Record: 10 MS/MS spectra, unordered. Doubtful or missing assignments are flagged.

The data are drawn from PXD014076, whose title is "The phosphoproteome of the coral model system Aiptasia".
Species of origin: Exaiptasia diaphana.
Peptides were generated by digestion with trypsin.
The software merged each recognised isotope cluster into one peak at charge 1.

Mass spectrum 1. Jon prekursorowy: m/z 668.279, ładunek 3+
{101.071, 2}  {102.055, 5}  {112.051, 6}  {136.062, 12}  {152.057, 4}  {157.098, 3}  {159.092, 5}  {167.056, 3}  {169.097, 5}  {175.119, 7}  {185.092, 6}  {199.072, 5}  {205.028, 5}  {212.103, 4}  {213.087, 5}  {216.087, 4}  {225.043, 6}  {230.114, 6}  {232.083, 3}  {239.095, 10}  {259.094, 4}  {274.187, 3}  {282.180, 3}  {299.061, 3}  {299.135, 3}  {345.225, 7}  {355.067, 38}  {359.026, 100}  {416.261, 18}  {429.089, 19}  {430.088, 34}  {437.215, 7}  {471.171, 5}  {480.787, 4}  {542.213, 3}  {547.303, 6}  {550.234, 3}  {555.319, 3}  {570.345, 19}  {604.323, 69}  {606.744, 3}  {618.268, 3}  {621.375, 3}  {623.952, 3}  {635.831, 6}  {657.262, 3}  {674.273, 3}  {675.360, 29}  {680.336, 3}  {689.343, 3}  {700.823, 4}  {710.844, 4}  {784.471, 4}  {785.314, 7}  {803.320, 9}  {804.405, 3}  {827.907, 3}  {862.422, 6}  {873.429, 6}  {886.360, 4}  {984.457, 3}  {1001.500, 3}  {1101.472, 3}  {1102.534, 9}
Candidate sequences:
  QTEEWETQS(+79.97)EAGMAAVR: high, 99%
PTMs: phosphorylation on S9
Bond coverage: 12 of 16
Source protein: Rootletin-like coiled-coil domain-containing protein (A0A913X998)
Position in protein: 466-482
Identified fragments: 175.119 -> y1 +R; 274.187 -> y2 +V; 345.225 -> y3 +A; 416.261 -> y4 +A; 547.303 -> y5 +M; 604.323 -> y6 +G; 675.360 -> y7 +A; 804.405 -> y8 +E; 550.234 -> y10 2+ +QS(+79.97); 230.114 -> b2 +QT; 674.273 -> b5 +EEW; 803.320 -> b6 +E; 873.429 -> y9-H3PO4; 437.215 -> y9-H3PO4 2+; 1102.534 -> y11-H3PO4; 212.103 -> b2-H2O; 213.087 -> b2-NH3; 471.171 -> b4-NH3; 785.314 -> b6-H2O; 886.360 -> b7-H2O; 101.071 -> a1; 102.055 -> immonium E; 159.092 -> immonium W

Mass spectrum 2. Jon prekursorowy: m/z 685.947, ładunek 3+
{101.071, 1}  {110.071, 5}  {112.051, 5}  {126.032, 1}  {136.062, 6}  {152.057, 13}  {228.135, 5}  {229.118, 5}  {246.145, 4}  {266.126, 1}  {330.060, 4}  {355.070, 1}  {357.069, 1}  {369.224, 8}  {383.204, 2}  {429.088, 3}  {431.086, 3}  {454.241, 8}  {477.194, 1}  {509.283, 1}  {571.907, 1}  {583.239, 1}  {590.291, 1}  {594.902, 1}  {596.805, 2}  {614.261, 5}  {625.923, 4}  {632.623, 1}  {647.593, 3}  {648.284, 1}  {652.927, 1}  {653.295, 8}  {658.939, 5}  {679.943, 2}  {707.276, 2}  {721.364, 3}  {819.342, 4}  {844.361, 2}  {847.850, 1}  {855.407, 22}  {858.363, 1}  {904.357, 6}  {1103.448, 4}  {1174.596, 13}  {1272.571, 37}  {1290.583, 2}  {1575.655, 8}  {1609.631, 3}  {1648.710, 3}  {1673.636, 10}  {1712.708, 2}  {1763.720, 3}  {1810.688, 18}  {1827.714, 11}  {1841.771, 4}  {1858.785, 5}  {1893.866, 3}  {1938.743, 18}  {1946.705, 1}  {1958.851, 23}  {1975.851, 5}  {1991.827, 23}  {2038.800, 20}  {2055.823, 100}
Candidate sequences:
  TRDAGRES(+79.97)PTM(+15.99)DMEHQV: medium, 65%
  T(+79.97)RDAGRESPTM(+15.99)DMEHQV: very low, 20%
  anything else: very low, 15%
Source protein: ADAM10 endopeptidase (A0A913XV00)
Position in protein: 696-712
Identified fragments, assuming the first: 246.145 -> y2 +QV; 383.204 -> y3 +H; 1103.448 -> y9; 477.194 -> b8 2+; 707.276 -> b12 2+; 1673.636 -> b14 +ME; 1810.688 -> b15 +H; 1938.743 -> b16 +Q; 228.135 -> y2-H2O; 229.118 -> y2-NH3; 855.407 -> b8-H3PO4; 1575.655 -> b14-H3PO4; 1609.631 -> b14-CH4SO; 1712.708 -> b15-H3PO4; 679.943 -> prec-H2O 3+; 2055.823 -> prec; 101.071 -> immonium Q; 110.071 -> immonium H

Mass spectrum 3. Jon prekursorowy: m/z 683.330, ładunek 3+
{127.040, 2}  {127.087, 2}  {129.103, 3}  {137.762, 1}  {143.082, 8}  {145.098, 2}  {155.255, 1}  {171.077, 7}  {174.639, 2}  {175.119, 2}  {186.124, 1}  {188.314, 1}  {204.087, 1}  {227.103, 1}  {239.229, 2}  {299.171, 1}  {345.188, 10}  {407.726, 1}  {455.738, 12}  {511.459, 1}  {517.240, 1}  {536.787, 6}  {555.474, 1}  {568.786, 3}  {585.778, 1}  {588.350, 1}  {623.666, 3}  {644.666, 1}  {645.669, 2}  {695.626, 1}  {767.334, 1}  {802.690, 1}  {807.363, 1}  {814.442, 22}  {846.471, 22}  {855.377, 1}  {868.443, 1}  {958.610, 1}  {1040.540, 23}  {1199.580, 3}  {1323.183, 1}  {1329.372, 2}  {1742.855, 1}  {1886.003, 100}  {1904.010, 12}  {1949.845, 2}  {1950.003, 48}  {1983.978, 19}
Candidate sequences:
  GRQPM(+15.99)RVS(+79.97)PEPESKPTR: fairly high, 90%
PTMs: oxidation on M5 and phosphorylation on S8
Bond coverage: 4 of 16
Source protein: C2H2-type domain-containing protein (A0A913Y0L7)
Position in protein: 377-393
Identified fragments: 175.119 -> y1 +R; 588.350 -> y5; 814.442 -> y7 +PE; 407.726 -> y7 2+; 1040.540 -> y9 +PE; 455.738 -> b8-H3PO4 2+; 568.786 -> b10-H3PO4 2+

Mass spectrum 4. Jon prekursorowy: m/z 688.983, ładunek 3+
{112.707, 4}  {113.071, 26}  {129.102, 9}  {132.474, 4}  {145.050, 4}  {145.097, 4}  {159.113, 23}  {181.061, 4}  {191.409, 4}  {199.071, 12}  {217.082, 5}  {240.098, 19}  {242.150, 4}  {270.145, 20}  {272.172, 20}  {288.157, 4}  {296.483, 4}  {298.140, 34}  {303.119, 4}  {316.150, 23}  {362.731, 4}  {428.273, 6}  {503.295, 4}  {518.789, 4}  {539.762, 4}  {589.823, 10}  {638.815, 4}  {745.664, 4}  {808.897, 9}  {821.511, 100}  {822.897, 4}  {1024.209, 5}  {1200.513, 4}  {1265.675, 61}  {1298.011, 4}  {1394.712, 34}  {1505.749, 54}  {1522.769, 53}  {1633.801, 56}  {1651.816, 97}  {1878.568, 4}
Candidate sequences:
  (+42.01)-SSVEQESSSNS(+79.97)PPAKRPR: low, 55%
  (+42.01)-SSVEQESS(+79.97)SNSPPAKRPR: very low, 30%
  (+42.01)-SSVEQESSS(+79.97)NSPPAKRPR: very low, 15%
Source protein: E1 ubiquitin-activating enzyme (A0A913XYA1)
Position in protein: 2-19
Identified fragments, assuming the first: 272.172 -> y2 +PR; 428.273 -> y3 +R; 362.731 -> y6 2+ +PAK; 821.511 -> y7 +P; 638.815 -> y11 2+; 217.082 -> b2 +(+42.01)-SS; 316.150 -> b3 +V; 589.823 -> y11-H3PO4 2+; 1265.675 -> y12-H3PO4; 1394.712 -> y13-H3PO4; 1522.769 -> y14-H3PO4; 1651.816 -> y15-H3PO4; 199.071 -> b2-H2O; 298.140 -> b3-H2O; 288.157 -> a3

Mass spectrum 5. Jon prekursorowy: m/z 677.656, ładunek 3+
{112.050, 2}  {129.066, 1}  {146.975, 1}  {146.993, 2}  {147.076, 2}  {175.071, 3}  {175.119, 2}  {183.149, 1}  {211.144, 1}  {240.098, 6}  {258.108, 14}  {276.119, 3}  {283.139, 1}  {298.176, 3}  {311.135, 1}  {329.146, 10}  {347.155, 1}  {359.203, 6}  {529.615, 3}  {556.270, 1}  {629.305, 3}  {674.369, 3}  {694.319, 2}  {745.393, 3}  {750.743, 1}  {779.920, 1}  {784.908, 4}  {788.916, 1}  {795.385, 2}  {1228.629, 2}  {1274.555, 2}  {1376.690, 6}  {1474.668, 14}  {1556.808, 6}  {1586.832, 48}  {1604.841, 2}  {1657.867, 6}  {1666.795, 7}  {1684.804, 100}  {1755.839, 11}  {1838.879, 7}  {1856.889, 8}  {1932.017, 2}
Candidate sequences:
  SSTAPLSLSYSARPSS(+79.97)PSR: medium, 65%
  SSTAPLSLSYSARPS(+79.97)SPSR: very low, 15%
  SSTAPLSLS(+79.97)YSARPSSPSR: very low, 10%
  SSTAPLSLSYS(+79.97)ARPSSPSR: very low, 10%
Identified fragments, assuming the first: 175.119 -> y1 +R; 359.203 -> y3 +PS; 1274.555 -> y11; 694.319 -> y12 2+ +L; 1474.668 -> y13 +S; 1684.804 -> y15 +PL; 1755.839 -> y16 +A; 1856.889 -> y17 +T; 175.071 -> b2 +SS; 276.119 -> b3 +T; 347.155 -> b4 +A; 1376.690 -> y13-H3PO4; 745.393 -> y14-H3PO4 2+; 1586.832 -> y15-H3PO4; 1666.795 -> y15-H2O; 1657.867 -> y16-H3PO4; 1838.879 -> y17-H2O; 258.108 -> b3-H2O; 329.146 -> b4-H2O; 147.076 -> a2; 183.149 -> int. PL-CO; 211.144 -> int. PL; 298.176 -> int. PLS

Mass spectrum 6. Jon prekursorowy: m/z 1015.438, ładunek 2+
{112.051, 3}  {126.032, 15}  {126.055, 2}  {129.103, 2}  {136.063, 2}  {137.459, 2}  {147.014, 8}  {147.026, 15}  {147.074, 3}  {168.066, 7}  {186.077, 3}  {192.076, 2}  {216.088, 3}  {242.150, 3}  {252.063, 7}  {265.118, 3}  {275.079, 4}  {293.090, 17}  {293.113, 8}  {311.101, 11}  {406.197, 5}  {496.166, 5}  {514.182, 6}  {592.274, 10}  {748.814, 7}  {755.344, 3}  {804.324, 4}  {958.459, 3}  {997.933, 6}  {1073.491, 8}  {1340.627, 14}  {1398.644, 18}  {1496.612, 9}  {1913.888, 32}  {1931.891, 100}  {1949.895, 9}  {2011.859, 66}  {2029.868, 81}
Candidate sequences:
  EYIQPSADRPNS(+79.97)PC(+57.02)STK: medium, 80%
  EYIQPS(+79.97)ADRPNSPC(+57.02)STK: very low, 10%
Source protein: Retinoblastoma-like protein 1 (A0A913WS50)
Position in protein: 442-458
Identified fragments, assuming the first: 592.274 -> y5; 1496.612 -> y13; 748.814 -> y13 2+; 293.113 -> b2 +EY; 406.197 -> b3 +I; 129.103 -> y1-H2O; 1398.644 -> y13-H3PO4; 804.324 -> y14-NH3 2+; 1340.627 -> b12-H3PO4; 265.118 -> a2; 2029.868 -> prec

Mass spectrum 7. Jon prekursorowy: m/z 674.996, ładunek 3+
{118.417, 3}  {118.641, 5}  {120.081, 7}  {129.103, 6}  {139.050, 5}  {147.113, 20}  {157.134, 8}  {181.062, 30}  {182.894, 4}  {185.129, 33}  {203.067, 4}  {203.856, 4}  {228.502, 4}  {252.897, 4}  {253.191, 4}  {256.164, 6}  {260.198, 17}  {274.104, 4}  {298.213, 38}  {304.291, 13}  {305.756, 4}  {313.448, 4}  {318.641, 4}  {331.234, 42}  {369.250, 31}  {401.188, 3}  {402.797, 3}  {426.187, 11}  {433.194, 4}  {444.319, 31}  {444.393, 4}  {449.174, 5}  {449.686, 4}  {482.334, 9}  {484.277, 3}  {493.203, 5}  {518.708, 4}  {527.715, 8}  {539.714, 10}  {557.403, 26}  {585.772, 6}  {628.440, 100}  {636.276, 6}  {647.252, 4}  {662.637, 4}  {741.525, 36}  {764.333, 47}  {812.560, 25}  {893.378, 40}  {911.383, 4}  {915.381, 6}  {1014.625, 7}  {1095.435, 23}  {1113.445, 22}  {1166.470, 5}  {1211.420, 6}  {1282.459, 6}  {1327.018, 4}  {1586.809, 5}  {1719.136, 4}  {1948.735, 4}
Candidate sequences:
  (+42.01)-SS(+79.97)PSRDQESDALALLALK: medium, 65%
  (+42.01)-SSPS(+79.97)RDQESDALALLALK: very low, 15%
  (+42.01)-S(+79.97)SPSRDQESDALALLALK: very low, 15%
Source protein: Uncharacterized protein (A0A913Y4Y1)
Position in protein: 2-19
Identified fragments, assuming the first: 147.113 -> y1 +K; 260.198 -> y2 +L; 331.234 -> y3 +A; 444.319 -> y4 +L; 557.403 -> y5 +L; 628.440 -> y6 +A; 741.525 -> y7 +L; 812.560 -> y8 +A; 1014.625 -> y10 +SD; 1211.420 -> b10; 1282.459 -> b11 +A; 129.103 -> y1-H2O; 911.383 -> b8-H3PO4; 1113.445 -> b10-H3PO4; 157.134 -> int. AL-CO; 185.129 -> int. AL; 203.067 -> int. SD; 256.164 -> int. ALA; 274.104 -> int. SDA; 298.213 -> int. LAL; 369.250 -> int. ALAL

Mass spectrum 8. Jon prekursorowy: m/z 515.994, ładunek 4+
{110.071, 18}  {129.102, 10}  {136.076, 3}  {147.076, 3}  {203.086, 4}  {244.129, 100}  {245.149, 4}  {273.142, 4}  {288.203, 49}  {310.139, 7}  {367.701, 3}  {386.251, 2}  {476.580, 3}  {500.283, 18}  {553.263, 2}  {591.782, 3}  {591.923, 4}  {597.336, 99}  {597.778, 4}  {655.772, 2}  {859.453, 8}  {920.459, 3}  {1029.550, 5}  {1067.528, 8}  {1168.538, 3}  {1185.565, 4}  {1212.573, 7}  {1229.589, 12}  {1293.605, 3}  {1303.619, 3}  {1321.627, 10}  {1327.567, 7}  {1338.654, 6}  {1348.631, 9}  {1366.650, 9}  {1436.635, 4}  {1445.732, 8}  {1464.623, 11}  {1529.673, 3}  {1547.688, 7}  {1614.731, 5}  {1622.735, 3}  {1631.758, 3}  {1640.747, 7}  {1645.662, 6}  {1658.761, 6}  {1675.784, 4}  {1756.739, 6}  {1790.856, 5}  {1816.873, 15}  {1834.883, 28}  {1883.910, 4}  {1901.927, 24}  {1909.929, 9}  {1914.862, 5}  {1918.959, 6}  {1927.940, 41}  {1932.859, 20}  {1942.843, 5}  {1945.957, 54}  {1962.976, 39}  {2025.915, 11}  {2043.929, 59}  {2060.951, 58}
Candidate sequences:
  KTRPTS(+79.97)QDFADHPPDLR: low, 60%
  KTRPT(+79.97)SQDFADHPPDLR: very low, 35%
Source protein: Tight junction protein ZO-1-like (A0A913X555)
Position in protein: 1255-1271
Identified fragments, assuming the first: 288.203 -> y2 +LR; 500.283 -> y4 +PD; 597.336 -> y5 +P; 367.701 -> y6 2+ +H; 920.459 -> y8 +AD; 1067.528 -> y9 +F; 591.782 -> y10 2+ +D; 1932.859 -> y16; 386.251 -> b3 +KTR; 1327.567 -> b11; 1464.623 -> b12 +H; 591.923 -> b15 3+ +PPD; 1834.883 -> y16-H3PO4; 1914.862 -> y16-H2O; 1229.589 -> b11-H3PO4; 655.772 -> b11-NH3 2+; 1366.650 -> b12-H3PO4; 1675.784 -> b15-H3PO4; 1756.739 -> b15-NH3; 1436.635 -> a12; 2060.951 -> prec; 310.139 -> int. PPD; 110.071 -> immonium H

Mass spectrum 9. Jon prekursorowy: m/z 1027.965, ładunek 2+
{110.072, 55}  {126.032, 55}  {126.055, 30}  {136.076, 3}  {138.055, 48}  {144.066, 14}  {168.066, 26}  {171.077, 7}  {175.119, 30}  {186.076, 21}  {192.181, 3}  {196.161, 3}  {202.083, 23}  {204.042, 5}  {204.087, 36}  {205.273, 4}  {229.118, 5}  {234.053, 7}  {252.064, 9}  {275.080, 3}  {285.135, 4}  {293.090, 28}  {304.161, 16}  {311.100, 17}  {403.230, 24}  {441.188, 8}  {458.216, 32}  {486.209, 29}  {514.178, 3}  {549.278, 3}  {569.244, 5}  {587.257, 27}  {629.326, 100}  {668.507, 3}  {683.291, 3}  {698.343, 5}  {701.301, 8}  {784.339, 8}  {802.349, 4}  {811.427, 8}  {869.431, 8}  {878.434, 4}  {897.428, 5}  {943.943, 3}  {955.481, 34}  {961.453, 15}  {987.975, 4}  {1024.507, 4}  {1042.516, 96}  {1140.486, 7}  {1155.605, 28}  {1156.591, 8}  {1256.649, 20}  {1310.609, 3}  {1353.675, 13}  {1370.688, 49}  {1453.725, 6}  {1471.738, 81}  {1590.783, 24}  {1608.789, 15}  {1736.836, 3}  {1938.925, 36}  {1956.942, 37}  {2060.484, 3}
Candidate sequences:
  SNFHTNTISGSLS(+79.97)PEVER: high, 98%
PTMs: phosphorylation on S13
Bond coverage: 10 of 17
Identified fragments: 175.119 -> y1 +R; 304.161 -> y2 +E; 403.230 -> y3 +V; 629.326 -> y5 +PE; 1140.486 -> y10; 202.083 -> b2 +SN; 486.209 -> b4 +FH; 587.257 -> b5 +T; 701.301 -> b6 +N; 802.349 -> b7 +T; 698.343 -> y6-H3PO4; 811.427 -> y7-H3PO4; 955.481 -> y9-H3PO4; 1042.516 -> y10-H3PO4; 1155.605 -> y11-H3PO4; 1256.649 -> y12-H3PO4; 1370.688 -> y13-H3PO4; 1471.738 -> y14-H3PO4; 1608.789 -> y15-H3PO4; 878.434 -> y16-H3PO4 2+; 569.244 -> b5-H2O; 683.291 -> b6-H2O; 784.339 -> b7-H2O; 897.428 -> b8-H2O; 458.216 -> a4; 229.118 -> int. EV; 285.135 -> int. FH; 110.072 -> immonium H

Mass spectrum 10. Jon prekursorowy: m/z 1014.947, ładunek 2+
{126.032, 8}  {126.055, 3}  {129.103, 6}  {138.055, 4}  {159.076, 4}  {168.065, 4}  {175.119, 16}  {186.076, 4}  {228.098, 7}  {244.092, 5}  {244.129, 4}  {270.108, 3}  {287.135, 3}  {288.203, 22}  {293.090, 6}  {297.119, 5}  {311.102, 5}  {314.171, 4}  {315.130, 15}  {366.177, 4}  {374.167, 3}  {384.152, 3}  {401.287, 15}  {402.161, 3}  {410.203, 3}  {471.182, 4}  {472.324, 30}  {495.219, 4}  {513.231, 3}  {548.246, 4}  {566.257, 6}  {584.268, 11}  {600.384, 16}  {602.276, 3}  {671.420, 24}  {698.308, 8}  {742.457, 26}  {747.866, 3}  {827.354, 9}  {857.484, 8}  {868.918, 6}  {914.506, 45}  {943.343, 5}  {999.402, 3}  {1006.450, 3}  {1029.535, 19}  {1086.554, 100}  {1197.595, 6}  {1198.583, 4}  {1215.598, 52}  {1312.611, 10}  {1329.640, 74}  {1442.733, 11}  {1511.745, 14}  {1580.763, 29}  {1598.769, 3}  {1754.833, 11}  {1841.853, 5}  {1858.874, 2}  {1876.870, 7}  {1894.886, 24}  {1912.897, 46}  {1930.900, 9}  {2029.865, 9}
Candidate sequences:
  ASSSSS(+79.97)LNEGDGDAAQALLR: medium, 80%
  ASSS(+79.97)SSLNEGDGDAAQALLR: very low, 10%
  ASSSS(+79.97)SLNEGDGDAAQALLR: very low, 5%
Identified fragments, assuming the first: 175.119 -> y1 +R; 288.203 -> y2 +L; 401.287 -> y3 +L; 472.324 -> y4 +A; 600.384 -> y5 +Q; 671.420 -> y6 +A; 742.457 -> y7 +A; 857.484 -> y8 +D; 914.506 -> y9 +G; 1029.535 -> y10 +D; 1086.554 -> y11 +G; 1215.598 -> y12 +E; 1329.640 -> y13 +N; 1442.733 -> y14 +L; 159.076 -> b2 +AS; 943.343 -> b9; 1197.595 -> y12-H2O; 1312.611 -> y13-NH3; 1511.745 -> y15-H3PO4; 1598.769 -> y16-H3PO4; 228.098 -> b3-H2O; 315.130 -> b4-H2O; 402.161 -> b5-H2O; 602.276 -> b7-H3PO4; 244.092 -> int. NE